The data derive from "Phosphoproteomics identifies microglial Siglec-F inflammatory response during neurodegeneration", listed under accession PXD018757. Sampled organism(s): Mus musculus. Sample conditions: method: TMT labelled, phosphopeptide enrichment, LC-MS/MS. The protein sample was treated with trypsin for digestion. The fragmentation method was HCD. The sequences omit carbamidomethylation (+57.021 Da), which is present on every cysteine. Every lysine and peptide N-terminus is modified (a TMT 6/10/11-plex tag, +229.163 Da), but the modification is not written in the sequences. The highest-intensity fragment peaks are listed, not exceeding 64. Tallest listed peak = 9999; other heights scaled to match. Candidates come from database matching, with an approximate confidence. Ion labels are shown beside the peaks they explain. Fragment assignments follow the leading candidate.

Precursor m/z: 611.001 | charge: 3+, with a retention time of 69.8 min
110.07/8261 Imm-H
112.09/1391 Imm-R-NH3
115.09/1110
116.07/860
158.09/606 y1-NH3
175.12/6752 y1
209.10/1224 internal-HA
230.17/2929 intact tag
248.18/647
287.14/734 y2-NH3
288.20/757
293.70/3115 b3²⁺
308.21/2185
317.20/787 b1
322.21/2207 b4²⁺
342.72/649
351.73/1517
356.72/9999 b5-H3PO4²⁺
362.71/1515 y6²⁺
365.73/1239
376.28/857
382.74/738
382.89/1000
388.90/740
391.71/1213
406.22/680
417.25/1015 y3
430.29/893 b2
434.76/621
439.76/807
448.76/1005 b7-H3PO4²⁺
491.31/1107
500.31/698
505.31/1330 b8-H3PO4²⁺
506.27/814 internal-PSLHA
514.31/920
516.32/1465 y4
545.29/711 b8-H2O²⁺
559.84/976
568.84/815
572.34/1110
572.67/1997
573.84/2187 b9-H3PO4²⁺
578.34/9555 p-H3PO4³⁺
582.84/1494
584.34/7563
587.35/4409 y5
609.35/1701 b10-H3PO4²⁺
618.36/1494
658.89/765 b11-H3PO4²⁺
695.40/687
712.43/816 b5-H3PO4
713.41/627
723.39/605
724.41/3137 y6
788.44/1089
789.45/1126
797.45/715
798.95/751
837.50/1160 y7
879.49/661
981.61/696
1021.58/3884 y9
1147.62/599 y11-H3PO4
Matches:
#1 SIRGS(ph)PSLHAVLER 98%
Chemical formula: C73[13C]4H133N23[15N]O25P
Theoretical neutral mass: 1829.9716 Da
Backbone bonds with an ion: 11 of 13
Organism: Mus musculus
Measured neutral mass: 1829.981 Da